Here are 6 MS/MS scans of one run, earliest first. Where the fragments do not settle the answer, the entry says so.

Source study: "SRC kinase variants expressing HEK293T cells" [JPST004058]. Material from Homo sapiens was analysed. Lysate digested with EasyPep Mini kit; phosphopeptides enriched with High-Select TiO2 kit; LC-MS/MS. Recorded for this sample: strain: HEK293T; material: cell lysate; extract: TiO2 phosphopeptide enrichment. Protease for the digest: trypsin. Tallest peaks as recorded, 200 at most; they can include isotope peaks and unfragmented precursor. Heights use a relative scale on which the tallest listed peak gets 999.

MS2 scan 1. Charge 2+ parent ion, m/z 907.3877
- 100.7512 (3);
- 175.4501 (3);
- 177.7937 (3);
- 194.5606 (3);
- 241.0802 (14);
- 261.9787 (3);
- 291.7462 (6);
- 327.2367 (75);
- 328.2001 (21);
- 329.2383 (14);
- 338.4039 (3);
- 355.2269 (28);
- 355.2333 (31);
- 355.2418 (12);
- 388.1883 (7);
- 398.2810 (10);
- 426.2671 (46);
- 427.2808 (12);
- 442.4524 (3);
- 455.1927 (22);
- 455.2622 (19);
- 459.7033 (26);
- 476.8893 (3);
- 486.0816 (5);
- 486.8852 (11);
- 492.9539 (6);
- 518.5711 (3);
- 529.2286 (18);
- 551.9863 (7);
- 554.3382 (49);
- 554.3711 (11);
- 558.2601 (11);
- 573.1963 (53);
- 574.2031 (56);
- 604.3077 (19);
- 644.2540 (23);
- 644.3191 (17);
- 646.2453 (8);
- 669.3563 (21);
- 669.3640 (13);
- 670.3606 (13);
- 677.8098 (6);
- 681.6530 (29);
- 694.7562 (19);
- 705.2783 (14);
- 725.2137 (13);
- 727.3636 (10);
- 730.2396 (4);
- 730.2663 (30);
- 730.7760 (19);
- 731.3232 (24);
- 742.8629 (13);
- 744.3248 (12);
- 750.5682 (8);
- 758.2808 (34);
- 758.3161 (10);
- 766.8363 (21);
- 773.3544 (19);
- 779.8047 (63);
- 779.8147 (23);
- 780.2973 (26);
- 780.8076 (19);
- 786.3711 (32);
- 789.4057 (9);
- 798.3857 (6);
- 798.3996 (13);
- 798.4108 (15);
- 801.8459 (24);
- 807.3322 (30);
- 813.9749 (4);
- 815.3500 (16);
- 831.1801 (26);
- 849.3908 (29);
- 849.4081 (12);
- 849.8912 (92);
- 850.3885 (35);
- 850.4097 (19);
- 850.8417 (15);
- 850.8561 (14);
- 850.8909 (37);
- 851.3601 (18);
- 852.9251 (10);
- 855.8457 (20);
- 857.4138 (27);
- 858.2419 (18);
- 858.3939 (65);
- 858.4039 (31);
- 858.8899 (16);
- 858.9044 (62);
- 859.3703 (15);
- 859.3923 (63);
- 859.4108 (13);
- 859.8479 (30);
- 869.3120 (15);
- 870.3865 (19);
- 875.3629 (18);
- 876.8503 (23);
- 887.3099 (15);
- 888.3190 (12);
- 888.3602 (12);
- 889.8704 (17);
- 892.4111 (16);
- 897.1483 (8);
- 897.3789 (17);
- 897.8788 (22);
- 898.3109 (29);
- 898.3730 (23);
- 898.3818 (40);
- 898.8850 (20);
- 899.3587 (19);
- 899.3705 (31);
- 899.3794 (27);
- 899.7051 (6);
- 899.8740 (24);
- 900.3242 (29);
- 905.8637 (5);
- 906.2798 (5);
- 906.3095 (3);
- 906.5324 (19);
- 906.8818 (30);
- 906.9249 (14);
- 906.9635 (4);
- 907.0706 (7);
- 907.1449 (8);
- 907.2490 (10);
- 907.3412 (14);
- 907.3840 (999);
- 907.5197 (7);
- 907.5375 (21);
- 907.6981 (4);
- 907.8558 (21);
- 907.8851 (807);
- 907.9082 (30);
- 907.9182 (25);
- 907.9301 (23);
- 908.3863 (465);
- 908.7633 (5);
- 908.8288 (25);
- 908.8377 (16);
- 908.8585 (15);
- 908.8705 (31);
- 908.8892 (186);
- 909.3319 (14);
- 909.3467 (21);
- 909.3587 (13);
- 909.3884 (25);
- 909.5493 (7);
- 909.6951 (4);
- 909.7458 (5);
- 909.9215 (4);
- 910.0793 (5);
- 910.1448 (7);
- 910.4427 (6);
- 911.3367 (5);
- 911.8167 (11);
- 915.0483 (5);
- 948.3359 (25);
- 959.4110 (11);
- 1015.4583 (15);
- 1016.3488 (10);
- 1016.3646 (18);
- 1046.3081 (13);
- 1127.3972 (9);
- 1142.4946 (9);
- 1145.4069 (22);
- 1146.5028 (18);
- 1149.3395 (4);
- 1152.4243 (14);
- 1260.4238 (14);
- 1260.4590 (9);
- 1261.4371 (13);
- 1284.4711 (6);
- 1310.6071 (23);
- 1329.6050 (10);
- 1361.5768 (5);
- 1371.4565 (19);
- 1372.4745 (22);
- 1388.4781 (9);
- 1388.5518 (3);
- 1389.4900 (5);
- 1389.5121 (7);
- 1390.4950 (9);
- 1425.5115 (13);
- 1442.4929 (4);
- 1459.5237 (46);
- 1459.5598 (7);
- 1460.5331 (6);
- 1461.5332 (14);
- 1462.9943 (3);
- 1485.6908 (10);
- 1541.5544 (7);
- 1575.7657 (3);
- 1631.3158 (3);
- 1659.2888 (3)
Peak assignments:
mz,ion
573.1963,y5
758.2808,y7 +NA
887.3099,y8 +E
1016.3646,y9 +E
1145.4069,y10 +E
1260.4238,y11 +D
1388.4781,y12 +Q
694.7562,y12²⁺
1459.5237,y13 +A
730.2663,y13²⁺
779.8047,y14²⁺ +V
850.8417,y16²⁺ +AA
355.2333,b4
426.2671,b5 +A
554.3382,b6 +Q
669.3563,b7 +D
798.3996,b8 +E
742.8629,b14²⁺
388.1883,y4-H3PO4
869.3120,y8-H2O
459.7033,y9-H3PO4²⁺
1127.3972,y10-H2O
1371.4565,y12-NH3
1361.5768,y13-H3PO4
1442.4929,y13-NH3
1541.5544,y14-NH3
801.8459,y16-H3PO4²⁺
1310.6071,b13-H2O
327.2367,a4
858.3939,precursor-H3PO4²⁺
898.3818,precursor-H2O²⁺
907.3840,precursor²⁺
670.3606,b7 M+1
858.8899,precursor-H3PO4²⁺ M+1
888.3190,y8 M+1
898.8850,precursor-H2O²⁺ M+1
899.3794,precursor-H2O²⁺ M+2
899.8740,precursor-H2O²⁺ M+3
1261.4371,y11 M+1
1389.4900,y12 M+1
1460.5331,y13 M+1
Sequence: LAAVAQDEEENASRS(+79.97)SG, toss-up, 55% / LAAVAQDEEENASRSS(+79.97)G, long shot, 30% / LAAVAQDEEENAS(+79.97)RSSG, long shot, 15%
Organism: Homo sapiens; Measured neutral mass: 1812.761 Da

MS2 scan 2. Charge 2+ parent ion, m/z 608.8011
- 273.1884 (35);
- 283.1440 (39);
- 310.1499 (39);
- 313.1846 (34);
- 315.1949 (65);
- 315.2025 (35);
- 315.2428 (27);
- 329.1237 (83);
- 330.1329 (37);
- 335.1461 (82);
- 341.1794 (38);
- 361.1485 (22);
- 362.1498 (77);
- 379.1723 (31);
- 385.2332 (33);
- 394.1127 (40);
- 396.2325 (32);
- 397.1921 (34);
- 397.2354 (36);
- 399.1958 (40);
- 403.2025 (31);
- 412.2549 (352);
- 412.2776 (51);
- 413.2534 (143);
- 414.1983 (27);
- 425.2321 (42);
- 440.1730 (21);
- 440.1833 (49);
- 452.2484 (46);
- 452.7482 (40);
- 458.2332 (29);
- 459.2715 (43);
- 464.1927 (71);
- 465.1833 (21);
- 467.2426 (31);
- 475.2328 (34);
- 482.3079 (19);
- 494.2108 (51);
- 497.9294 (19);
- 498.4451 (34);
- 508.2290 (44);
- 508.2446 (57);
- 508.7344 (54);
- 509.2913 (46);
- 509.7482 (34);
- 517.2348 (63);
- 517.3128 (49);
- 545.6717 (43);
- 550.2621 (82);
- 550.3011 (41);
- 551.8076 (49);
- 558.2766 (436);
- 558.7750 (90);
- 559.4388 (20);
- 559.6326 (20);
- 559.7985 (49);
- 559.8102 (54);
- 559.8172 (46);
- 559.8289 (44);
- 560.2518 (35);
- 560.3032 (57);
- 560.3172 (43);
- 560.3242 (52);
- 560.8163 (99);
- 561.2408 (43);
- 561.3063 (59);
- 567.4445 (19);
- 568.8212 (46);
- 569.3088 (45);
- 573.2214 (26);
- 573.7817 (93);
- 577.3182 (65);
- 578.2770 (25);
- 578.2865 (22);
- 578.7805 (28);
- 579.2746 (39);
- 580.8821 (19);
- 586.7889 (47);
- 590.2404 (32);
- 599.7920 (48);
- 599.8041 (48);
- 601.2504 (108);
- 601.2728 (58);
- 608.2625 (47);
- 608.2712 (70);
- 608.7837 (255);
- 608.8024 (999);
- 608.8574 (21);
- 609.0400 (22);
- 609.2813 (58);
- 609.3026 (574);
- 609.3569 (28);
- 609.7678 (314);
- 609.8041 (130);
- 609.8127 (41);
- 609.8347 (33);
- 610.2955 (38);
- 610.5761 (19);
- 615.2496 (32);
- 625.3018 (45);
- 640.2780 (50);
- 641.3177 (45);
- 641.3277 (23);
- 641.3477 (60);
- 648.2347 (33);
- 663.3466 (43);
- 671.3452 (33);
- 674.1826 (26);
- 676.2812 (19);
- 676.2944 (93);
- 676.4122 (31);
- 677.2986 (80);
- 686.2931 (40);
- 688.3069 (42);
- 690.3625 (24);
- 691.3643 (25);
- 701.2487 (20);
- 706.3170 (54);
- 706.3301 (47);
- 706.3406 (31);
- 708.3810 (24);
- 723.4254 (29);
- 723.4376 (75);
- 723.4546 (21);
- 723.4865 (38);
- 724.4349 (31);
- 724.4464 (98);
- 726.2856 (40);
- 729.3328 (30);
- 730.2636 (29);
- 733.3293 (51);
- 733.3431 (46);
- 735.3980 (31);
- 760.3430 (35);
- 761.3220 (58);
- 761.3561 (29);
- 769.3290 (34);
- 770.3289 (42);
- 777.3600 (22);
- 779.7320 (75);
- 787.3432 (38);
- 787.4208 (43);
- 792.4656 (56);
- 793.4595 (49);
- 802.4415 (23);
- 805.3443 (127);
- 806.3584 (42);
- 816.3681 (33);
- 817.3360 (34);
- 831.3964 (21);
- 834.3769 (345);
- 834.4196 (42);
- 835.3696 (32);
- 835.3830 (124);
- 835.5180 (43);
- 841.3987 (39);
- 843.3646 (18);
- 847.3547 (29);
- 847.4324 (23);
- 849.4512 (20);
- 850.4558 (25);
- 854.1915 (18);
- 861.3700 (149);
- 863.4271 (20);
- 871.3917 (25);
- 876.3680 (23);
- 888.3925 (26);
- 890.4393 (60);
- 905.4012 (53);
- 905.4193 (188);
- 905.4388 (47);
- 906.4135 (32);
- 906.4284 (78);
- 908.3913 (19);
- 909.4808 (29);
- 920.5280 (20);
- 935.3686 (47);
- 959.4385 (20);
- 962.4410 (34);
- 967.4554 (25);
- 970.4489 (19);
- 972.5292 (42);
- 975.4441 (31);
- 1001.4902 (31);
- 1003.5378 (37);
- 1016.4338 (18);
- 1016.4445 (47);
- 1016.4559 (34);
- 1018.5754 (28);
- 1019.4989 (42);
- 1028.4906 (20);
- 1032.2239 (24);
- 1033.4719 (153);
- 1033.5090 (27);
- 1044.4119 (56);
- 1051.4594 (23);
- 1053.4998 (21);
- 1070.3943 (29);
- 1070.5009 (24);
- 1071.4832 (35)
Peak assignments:
mz,ion
315.2025,y3 +PAK
412.2549,y4 +P
723.4376,y7 +PTL
890.4393,y8 +S(+79.97)
509.7482,y9²⁺ +Q
558.2766,y10²⁺ +P
805.3443,b7
792.4656,y8-H3PO4
509.2913,y10-H3PO4²⁺
787.3432,b7-H2O
559.8172,precursor-H3PO4²⁺
599.7920,precursor-H2O²⁺
608.8024,precursor²⁺
558.7750,y10²⁺ M+1
724.4349,y7 M+1
Sequence: TPQS(+79.97)PTLPPAK, near certain, 98%
Calculated monoisotopic mass: 1215.5901 Da; Organism: Homo sapiens; Measured neutral mass: 1215.588 Da

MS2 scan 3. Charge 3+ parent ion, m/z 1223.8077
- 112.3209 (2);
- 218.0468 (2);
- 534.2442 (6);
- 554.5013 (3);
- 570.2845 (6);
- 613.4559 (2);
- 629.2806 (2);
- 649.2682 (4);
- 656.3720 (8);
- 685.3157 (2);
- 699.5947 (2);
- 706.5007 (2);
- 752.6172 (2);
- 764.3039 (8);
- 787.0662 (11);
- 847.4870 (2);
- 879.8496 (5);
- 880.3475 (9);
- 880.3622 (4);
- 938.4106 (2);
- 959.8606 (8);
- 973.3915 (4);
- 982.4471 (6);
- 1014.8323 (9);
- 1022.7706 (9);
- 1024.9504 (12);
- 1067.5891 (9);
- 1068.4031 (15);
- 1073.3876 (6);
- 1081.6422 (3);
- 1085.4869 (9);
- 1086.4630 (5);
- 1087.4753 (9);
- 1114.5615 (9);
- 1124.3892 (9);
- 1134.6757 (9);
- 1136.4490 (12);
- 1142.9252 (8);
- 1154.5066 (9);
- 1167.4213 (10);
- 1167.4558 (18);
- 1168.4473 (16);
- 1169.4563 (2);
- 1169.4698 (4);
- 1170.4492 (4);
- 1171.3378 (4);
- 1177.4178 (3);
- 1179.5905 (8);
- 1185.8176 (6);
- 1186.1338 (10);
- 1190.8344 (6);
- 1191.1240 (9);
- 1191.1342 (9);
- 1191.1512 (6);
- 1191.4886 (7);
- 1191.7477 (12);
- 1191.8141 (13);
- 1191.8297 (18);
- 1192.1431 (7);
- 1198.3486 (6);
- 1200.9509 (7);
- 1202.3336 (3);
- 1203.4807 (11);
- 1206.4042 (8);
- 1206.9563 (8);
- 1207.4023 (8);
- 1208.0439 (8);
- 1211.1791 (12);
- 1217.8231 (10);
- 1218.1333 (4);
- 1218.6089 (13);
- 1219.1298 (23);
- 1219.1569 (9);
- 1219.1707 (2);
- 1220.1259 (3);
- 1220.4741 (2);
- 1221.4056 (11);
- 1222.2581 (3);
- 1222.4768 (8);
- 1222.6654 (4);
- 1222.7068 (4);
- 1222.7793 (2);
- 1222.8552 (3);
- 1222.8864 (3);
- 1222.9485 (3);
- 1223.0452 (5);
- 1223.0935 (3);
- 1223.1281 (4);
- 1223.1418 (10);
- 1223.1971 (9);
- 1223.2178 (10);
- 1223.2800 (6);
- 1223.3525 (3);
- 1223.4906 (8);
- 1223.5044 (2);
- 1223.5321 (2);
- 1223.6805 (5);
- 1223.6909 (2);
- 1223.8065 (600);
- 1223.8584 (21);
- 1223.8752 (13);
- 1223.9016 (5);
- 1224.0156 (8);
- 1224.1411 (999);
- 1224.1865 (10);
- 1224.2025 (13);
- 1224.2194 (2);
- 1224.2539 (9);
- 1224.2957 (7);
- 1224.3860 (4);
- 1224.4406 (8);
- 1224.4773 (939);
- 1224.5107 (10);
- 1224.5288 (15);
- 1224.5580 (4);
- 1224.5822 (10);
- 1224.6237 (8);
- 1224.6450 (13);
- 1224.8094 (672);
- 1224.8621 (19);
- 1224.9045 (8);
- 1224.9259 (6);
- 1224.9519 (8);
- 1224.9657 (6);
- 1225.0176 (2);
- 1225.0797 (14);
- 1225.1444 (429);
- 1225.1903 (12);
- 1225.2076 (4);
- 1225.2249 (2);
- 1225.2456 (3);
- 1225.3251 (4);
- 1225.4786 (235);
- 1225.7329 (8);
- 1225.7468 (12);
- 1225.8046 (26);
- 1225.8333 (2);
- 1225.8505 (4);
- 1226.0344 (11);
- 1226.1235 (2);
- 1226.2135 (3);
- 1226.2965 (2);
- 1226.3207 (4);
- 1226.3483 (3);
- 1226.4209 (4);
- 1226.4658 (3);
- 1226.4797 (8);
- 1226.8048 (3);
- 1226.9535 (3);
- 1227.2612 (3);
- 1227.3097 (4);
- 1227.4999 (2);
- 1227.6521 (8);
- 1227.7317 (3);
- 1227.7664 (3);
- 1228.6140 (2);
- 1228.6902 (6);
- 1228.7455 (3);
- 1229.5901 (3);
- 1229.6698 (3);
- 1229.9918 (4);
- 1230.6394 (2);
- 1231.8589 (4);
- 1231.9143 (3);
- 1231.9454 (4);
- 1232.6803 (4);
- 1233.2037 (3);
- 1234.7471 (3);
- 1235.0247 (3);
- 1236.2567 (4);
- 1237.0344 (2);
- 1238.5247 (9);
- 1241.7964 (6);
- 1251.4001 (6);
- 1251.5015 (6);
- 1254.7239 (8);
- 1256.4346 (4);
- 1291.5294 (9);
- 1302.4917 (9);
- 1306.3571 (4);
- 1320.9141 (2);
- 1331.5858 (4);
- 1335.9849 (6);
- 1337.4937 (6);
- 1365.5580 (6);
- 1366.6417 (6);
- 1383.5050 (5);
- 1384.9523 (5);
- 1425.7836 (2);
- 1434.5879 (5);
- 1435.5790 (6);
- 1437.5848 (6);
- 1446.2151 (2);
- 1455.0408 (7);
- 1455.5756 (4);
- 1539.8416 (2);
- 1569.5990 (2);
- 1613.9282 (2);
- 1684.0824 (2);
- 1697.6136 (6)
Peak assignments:
mz,ion
534.2442,y4
649.2682,y5 +D
764.3039,y6 +D
879.8496,y14²⁺
570.2845,b5
685.3157,b6 +D
1697.6136,b28²⁺
1191.1512,precursor-H3PO4³⁺
1217.8231,precursor-H2O³⁺
1218.1333,precursor-NH3³⁺
1223.8065,precursor³⁺
880.3475,y14²⁺ M+1
1191.4886,precursor-H3PO4³⁺ M+1
1191.8141,precursor-H3PO4³⁺ M+2
1191.8297,precursor-H3PO4³⁺ M+2
1192.1431,precursor-H3PO4³⁺ M+3
Sequence: AEQLQDAEEEKDDS(+79.97)NEEENKDS(+79.97)LVDDEEEK, toss-up, 60%
Measured neutral mass: 3668.401 Da

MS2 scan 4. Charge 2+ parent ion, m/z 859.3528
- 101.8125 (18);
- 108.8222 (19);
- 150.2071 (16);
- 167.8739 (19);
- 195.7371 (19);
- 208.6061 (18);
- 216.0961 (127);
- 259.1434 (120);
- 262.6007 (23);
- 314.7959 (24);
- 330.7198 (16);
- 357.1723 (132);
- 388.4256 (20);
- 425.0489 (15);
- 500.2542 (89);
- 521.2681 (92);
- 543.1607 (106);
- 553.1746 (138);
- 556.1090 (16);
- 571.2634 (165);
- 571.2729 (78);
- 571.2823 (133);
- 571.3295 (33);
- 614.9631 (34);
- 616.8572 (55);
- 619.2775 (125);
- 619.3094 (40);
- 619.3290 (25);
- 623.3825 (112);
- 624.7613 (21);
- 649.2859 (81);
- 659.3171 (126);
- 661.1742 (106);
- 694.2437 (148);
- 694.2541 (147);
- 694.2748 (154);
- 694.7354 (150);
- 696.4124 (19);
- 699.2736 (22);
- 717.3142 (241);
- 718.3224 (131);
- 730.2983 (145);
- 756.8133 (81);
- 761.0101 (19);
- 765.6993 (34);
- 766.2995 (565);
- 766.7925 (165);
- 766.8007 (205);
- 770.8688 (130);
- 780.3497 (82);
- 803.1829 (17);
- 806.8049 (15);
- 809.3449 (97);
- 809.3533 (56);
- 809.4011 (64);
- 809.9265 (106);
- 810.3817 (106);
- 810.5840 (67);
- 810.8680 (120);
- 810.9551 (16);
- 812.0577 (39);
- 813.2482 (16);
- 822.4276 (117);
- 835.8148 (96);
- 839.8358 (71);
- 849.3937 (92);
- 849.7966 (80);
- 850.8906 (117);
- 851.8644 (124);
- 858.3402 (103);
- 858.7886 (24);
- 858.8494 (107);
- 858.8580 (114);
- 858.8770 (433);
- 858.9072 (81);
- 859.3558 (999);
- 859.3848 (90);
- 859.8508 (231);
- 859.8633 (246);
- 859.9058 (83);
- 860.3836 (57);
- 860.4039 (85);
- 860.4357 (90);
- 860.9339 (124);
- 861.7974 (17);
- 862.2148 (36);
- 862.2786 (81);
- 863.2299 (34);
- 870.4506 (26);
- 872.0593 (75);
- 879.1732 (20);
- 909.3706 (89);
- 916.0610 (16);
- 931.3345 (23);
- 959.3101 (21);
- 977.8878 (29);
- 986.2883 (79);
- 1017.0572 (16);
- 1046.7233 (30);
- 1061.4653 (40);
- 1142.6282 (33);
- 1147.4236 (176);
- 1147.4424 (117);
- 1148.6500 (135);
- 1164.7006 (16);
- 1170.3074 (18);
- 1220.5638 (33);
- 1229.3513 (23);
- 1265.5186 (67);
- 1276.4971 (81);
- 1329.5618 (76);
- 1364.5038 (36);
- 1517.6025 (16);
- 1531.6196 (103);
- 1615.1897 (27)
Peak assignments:
mz,ion
649.2859,y5
1147.4236,y9
1276.4971,y10 +E
1531.6196,y13 +PAS
766.2995,y13²⁺
571.2729,b6
1265.5186,y11-H3PO4
717.3142,y13-H3PO4²⁺
810.3817,precursor-H3PO4²⁺
859.3558,precursor²⁺
766.8007,y13²⁺ M+1
859.8508,precursor²⁺ M+1
859.8633,precursor²⁺ M+1
Sequence: VSPASES(+79.97)PFSEEESR, likely, 75% / VSPASESPFS(+79.97)EEESR, long shot, 10%
Organism: Homo sapiens; Measured neutral mass: 1716.691 Da

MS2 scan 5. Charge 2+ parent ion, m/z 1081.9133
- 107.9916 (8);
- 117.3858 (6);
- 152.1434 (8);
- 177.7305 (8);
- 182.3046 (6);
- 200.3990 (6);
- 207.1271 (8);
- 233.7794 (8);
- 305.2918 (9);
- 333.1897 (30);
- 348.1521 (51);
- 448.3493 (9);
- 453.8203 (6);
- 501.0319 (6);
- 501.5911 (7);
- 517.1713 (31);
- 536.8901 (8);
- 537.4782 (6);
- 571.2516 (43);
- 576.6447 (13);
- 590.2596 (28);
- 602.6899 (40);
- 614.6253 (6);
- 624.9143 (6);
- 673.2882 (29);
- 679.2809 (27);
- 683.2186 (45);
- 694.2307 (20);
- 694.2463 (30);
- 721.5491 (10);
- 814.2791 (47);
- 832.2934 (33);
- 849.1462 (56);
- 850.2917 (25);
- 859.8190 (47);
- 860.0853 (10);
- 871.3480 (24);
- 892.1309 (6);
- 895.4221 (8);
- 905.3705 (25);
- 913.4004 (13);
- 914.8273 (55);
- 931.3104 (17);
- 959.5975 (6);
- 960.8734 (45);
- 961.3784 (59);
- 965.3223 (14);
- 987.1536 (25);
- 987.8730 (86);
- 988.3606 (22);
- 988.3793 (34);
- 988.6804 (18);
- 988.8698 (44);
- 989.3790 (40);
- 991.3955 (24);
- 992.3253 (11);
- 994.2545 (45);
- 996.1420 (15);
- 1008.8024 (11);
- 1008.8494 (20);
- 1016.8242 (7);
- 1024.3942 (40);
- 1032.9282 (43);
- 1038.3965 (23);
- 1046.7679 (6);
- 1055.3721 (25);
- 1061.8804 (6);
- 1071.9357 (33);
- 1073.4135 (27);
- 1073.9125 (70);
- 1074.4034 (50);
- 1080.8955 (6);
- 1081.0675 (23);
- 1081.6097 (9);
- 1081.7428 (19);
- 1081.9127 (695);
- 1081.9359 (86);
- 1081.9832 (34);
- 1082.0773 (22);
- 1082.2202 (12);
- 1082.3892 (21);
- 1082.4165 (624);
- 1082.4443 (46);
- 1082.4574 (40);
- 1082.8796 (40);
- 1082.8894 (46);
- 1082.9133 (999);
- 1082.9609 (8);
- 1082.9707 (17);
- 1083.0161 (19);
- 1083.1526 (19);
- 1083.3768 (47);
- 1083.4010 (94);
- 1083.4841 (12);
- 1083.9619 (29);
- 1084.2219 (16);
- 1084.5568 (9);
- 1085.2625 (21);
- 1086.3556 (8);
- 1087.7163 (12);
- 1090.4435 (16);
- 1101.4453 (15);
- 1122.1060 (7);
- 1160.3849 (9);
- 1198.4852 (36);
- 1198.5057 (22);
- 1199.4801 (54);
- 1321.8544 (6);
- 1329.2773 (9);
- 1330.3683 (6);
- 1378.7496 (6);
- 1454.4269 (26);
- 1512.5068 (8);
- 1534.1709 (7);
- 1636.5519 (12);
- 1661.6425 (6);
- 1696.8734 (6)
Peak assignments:
mz,ion
333.1897,y2 +WK
871.3480,y6
1101.4453,y8 +ET
1198.4852,y9 +P
814.2791,y12²⁺ +AY(+79.97)D
987.8730,y15²⁺ +PYS
1038.3965,y16²⁺ +T
850.2917,b7
965.3223,b8 +D
1636.5519,b13
1008.8494,b16²⁺ +GHW
832.2934,b7-H2O
1032.9282,precursor-H3PO4²⁺
1073.4135,precursor-NH3²⁺
1081.9127,precursor²⁺
348.1521,PYS internal
988.3793,y15²⁺ M+1
1199.4801,y9 M+1
Sequence: STPYSAY(+79.97)DPETY(+79.97)TGHWK, toss-up, 55% / STPY(+79.97)SAYDPETY(+79.97)TGHWK, toss-up, 40%
Organism: Homo sapiens; Measured neutral mass: 2161.812 Da

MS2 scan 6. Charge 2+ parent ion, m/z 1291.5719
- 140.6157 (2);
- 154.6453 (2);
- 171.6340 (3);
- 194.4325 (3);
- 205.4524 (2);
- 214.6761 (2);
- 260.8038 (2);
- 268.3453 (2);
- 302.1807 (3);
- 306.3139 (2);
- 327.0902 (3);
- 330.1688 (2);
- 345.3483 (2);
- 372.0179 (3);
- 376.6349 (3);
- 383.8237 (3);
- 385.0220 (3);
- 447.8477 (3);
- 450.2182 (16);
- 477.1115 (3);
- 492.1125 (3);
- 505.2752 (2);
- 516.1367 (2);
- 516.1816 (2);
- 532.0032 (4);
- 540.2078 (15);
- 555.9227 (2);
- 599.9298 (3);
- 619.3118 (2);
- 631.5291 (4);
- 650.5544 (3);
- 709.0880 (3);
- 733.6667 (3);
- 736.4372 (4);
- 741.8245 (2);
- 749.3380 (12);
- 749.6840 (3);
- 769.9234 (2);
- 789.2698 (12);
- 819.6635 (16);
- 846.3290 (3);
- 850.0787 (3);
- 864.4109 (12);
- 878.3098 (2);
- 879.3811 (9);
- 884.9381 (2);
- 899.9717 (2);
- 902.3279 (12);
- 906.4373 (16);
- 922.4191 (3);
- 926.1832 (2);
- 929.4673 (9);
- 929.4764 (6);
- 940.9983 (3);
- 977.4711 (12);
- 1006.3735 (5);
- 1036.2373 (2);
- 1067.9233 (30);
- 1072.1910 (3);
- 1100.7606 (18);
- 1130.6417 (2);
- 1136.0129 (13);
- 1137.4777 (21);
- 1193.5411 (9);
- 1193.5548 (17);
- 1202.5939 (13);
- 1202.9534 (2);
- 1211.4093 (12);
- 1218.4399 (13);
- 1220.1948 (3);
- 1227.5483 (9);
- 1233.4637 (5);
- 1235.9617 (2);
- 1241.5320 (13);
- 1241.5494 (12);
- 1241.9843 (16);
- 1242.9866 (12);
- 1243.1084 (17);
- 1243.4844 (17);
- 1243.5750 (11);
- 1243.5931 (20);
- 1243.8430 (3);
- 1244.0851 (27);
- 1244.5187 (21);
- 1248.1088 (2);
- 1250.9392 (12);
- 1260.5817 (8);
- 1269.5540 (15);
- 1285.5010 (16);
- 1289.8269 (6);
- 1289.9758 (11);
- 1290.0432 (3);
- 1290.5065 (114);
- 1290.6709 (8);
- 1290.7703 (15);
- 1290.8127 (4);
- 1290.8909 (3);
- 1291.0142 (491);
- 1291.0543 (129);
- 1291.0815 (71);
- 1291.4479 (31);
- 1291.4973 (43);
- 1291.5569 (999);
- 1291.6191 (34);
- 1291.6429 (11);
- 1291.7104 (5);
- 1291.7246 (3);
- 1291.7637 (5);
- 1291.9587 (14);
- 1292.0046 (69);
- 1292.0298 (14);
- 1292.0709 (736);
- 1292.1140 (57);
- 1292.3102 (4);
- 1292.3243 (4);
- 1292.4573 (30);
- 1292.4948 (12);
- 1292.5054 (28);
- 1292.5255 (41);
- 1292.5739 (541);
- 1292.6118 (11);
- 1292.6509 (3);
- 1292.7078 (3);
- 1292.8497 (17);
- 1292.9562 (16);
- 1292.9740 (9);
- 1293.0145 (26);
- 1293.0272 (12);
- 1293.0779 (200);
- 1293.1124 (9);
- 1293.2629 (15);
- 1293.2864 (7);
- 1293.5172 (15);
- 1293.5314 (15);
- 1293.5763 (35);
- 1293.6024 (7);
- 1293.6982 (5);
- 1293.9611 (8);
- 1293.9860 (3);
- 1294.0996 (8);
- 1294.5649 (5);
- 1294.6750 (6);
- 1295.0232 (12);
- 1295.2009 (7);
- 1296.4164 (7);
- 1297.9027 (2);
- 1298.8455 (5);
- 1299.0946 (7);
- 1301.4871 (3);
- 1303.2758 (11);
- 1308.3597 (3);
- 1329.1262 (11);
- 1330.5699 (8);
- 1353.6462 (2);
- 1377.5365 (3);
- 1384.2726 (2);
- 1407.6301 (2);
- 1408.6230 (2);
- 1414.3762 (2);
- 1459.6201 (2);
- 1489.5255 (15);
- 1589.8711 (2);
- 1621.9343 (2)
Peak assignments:
mz,ion
540.2078,y4
906.4373,y8
977.4711,y9 +A
929.4673,b8
Sequence: LEQTSVRDPS(+79.97)PEADAPVLGS(+79.97)PEK, toss-up, 60%
Measured neutral mass: 2581.129 Da